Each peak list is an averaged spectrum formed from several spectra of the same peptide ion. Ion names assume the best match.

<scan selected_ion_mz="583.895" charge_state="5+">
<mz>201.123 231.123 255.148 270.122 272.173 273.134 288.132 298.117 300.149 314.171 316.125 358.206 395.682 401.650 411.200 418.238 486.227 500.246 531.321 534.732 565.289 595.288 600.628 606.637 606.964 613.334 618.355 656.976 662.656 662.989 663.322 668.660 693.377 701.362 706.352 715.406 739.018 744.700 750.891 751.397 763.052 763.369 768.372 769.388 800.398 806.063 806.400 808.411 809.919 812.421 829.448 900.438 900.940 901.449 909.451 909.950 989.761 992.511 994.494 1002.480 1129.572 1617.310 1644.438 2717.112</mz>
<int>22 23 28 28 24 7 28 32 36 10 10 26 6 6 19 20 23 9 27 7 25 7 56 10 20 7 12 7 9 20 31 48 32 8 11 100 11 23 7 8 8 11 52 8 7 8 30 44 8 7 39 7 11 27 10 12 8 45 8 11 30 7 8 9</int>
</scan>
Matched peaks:
int SL 201.123
int EW-CO 288.132
int EW-H2O 298.117
int LAD 300.149
b3 314.171
int EW 316.125
y6++ 358.206
y3 418.238
int WLAD 486.227
b4 500.246
y4 531.321
y9++ 565.289
b5 613.334
y5 618.355
y15+++ 668.660
y11++ 693.377
y16+++ 706.352
y6 715.406
y17+++ 744.700
y12++ 750.891
y12++ isotope 751.397
y18+++ 768.372
y19+++ 806.063
y13++ 808.411
y7-NH3 812.421
y7 829.448
y14++ 901.449
y8 992.511
y15++ 1002.480
y9 1129.572
Peptide call: ALEWLADIW[Oxidation]WDDKKHYNPSLKDR
ID confidence: likely
Other candidates: ALEWLADIWW[Oxidation]DDKKHYNPSLKDR (long shot)
The fragments leave the site open.

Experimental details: Fragmentation type: HCD.